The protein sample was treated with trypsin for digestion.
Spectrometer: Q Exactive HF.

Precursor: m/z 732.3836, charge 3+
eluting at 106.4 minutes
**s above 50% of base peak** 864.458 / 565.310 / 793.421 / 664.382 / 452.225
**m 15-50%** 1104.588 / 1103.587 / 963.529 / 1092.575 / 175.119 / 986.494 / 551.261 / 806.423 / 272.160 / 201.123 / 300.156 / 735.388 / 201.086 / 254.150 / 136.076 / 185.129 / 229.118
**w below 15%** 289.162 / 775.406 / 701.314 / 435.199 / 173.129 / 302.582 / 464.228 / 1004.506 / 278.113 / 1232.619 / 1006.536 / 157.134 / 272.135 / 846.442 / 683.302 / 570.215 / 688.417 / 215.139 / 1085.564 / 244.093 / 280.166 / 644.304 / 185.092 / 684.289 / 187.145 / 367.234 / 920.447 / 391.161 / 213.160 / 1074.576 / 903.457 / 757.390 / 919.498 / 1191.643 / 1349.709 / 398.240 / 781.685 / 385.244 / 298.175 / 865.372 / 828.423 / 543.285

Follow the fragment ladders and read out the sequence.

Since the precursor at m/z 732.3836 has charge 3+, its neutral mass is 2194.129 Da.

The y ladder begins at 19.018 (water plus a proton) and is read from the C-terminus:
y1 175.119: +156.101 = R
y2 289.162: +114.043 = N
y3 452.225: +163.063 = Y
y4 565.310: +113.085 = L/I
y5 664.382: +99.072 = V
y6 793.421: +129.039 = E
y7 864.458: +71.037 = A
y8 963.529: +99.071 = V
y9 1092.575: +129.046 = E
y10 1191.643: +99.068 = V
y12 1349.709: +158.066 = a gap consistent with A + S, or G + T
MH+ minus the last y ion: 845.43 = a stretch that the mass alone does not identify

b-ion ladder, read starting at the N-terminus, from a single proton (1.007):
b2 185.129: +184.122 = a gap consistent with A + L/I
b3 272.160: +87.031 = S
b4 385.244: +113.084 = L/I
b? 775.406: +390.162 = a stretch that the mass alone does not identify
b? 846.442: +71.036 = A
b? 903.457: +57.015 = G
b? 1004.506: +101.049 = T
b? 1232.619: +228.113 = a gap consistent with D + L/I, or E + V, or M + P

From these steps alone: [184.122]SL[390.162]AGTVEVAEVLYNR. Read L as L or I.

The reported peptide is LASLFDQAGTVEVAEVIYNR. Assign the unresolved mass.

184.122 Da is LA, whose residues add up to 184.121.
390.162 Da is FDQ, whose residues add up to 390.154.
Calculated mass 2194.127 Da; observed 2194.129 Da.

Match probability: 99%
Identified fragments:
mz,ion
175.119,y1 +R
289.162,y2 +N
452.225,y3 +Y
565.310,y4 +I
664.382,y5 +V
793.421,y6 +E
864.458,y7 +A
963.529,y8 +V
1092.575,y9 +E
1191.643,y10 +V
1349.709,y12 +GT
185.129,b2 +LA
272.160,b3 +S
385.244,b4 +L
775.406,b7 +FDQ
846.442,b8 +A
903.457,b9 +G
1004.506,b10 +T
1232.619,b12 +VE
272.135,y2-NH3
435.199,y3-NH3
254.150,b3-H2O
367.234,b4-H2O
757.390,b7-H2O
828.423,b8-H2O
986.494,b10-H2O
1085.564,b11-H2O
157.134,a2
173.129,int SL-CO
201.086,int AE
201.123,int SL
213.160,int VI
229.118,int VE
278.113,int YN
300.156,int EVA
391.161,int FDQ
136.076,imm(Y)
Probably mixed in: ENTDQIYNIPSLAALSSAMR/3 at m/z 732.03, with b2 244.093, y4 464.228, y5 551.261, b6 701.314, y7 735.388, y8 806.423, y9 919.498, y10 1006.536, y11 1103.587